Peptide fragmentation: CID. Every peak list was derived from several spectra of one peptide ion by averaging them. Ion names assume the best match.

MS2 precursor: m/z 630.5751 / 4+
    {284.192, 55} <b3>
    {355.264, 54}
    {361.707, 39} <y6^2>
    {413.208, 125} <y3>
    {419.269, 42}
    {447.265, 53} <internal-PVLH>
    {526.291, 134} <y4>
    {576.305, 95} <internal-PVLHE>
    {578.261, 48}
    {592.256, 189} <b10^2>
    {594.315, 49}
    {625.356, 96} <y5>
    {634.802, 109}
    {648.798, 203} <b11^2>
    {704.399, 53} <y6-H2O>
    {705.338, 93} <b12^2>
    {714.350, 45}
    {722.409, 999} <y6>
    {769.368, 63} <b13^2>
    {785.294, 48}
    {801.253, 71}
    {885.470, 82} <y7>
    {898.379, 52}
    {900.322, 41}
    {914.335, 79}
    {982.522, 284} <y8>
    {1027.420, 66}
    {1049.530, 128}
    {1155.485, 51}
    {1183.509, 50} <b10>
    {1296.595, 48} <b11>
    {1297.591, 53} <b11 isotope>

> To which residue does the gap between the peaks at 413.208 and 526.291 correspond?
Between the peaks lies a gap of 113.083, matching leucine or isoleucine (L/I), for which the residue mass is 113.084.

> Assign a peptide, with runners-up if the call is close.
LGLVEC[Carbamidomethyl]MNHELLQPYPVLHEK
Match confidence: high

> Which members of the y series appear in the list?
y3, y4, y5, y6, y7 and y8.

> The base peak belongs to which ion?
What appears at m/z 722.409 is y6, namely the last 6 residues (PVLHEK), charge 1+.

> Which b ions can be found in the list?
b3, b10, b11, b12 and b13.